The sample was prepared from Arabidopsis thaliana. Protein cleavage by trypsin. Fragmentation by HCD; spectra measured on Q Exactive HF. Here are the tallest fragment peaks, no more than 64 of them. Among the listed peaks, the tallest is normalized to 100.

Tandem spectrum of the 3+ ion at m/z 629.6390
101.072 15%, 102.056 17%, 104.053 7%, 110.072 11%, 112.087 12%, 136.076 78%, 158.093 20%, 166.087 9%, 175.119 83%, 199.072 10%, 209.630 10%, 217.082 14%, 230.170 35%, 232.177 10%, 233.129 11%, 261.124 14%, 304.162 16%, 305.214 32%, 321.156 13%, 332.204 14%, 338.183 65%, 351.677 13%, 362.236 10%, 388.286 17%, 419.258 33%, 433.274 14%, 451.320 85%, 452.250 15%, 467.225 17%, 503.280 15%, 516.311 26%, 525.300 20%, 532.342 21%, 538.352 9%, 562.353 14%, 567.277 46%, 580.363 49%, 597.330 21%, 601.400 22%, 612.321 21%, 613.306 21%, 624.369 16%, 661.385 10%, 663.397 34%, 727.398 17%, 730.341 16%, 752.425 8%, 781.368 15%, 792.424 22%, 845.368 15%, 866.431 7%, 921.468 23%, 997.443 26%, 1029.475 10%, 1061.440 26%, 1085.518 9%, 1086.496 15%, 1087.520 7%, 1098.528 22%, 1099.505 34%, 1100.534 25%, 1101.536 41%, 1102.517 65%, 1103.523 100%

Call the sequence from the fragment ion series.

The precursor at m/z 629.6390 with charge 3+ has a neutral mass of 1885.895 Da.

y ions read from the C-terminal end; the starting point is water plus a proton (19.018):
y1 451.320: +432.302 = K(+304.21)
y2 580.363: +129.043 = E
y3 727.398: +147.035 = M(+15.99)
Gap from the last y ion to MH+: 1159.50 = an unresolved gap

b series | from N-terminus | start H+ (1.007):
b1 452.250: +451.243 = M(+15.99) with the terminal +304.21
b2 567.277: +115.027 = D
b3 730.341: +163.064 = Y
b4 845.368: +115.027 = D
b6 1061.440: +216.072 = perhaps D + T, or E + S (order unknown)

Joining the ladders at b 1061.440 and y 727.398: 99.07 = V

These steps get as far as [+304.2071]-M[+15.9949]DYD{216.072}VM[+15.9949]EK[+304.2071], leaving the gaps open.

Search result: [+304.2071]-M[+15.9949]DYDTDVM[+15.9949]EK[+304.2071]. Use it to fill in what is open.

216.072: TD, 216.075 by calculation
The whole peptide comes to 1885.893 Da, against 1885.895 measured.

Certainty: almost certain
Peaks accounted for: 102.056 Imm-E, 104.053 Imm-M, 136.076 Imm-Y, 305.214 cleaved tag, 451.320 y1, 452.250 b1, 503.280 b2-CH4SO, 562.353 y2-H2O, 567.277 b2, 580.363 y2, 663.397 y3-CH4SO, 727.398 y3, 730.341 b3, 781.368 b4-CH4SO, 845.368 b4, 997.443 b6-CH4SO, 1061.440 b6
Likely co-fragmented peptide: [+304.2071]-GAVMEEYR, 2+, precursor 629.82. Ions: 175.119 y1, 338.183 y2, 433.274 b2, 467.225 y3, 532.342 b3, 792.424 b5, 921.468 b6